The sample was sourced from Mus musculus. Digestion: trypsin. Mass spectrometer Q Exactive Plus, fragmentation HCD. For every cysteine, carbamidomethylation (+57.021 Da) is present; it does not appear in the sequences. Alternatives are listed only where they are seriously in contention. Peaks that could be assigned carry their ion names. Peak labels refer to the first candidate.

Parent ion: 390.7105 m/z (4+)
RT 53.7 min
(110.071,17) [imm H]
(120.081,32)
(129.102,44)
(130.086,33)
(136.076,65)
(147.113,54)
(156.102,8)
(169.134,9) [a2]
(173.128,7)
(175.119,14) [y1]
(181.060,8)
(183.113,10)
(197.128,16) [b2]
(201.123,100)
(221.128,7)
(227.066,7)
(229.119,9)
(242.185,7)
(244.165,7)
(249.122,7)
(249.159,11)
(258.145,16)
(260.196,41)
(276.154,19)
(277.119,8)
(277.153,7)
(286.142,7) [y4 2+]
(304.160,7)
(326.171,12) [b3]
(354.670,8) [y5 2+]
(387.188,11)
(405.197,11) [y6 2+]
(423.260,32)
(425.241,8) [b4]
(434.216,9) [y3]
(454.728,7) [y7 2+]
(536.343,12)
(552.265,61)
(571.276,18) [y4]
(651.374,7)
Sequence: PVEVQVVTHHMQR, 99%
Calculated monoisotopic mass: 1558.8038 Da
Precursor error: +5.8 ppm
Share of listed intensity explained: 17%
Cleavages seen: 9 of 12
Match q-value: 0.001
Taxon: Mus musculus